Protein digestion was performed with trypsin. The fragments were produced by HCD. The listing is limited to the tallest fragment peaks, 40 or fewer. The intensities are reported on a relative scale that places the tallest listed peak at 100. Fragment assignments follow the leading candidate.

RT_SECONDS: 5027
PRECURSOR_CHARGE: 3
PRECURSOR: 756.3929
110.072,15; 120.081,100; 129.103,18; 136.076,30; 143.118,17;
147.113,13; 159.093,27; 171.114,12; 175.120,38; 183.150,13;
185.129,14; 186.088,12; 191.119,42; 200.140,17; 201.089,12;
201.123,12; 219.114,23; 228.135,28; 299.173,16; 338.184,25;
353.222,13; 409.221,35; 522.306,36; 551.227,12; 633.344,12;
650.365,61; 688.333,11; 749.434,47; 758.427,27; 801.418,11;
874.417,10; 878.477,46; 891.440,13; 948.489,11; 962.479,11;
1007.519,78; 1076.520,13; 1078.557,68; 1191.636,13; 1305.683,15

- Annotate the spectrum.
  y1	175.120
y2	338.184
y3	409.221
y4	522.306
y5	650.365
y6	749.434
y7	878.477
y8	1007.519
y9	1078.557
y10	1191.636
y11	1305.683
b2	219.114
b5	551.227
b8	891.440
b9	962.479
b10	1076.520
y5-17	633.344
b8-17	874.417
a2	191.119
int(LA)	185.129
int(AN)	186.088
int(LN-28)	200.140
int(AE)	201.089
int(LN)	228.135
int(NLA)	299.173
immonium F	120.081
immonium Y	136.076

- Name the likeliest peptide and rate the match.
  - AFSNMLNLANLAEEVQIAYR - good

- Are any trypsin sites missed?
  Missed sites: 0.

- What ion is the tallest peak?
  The ion immonium F accounts for m/z 120.081: the immonium ion of phenylalanine.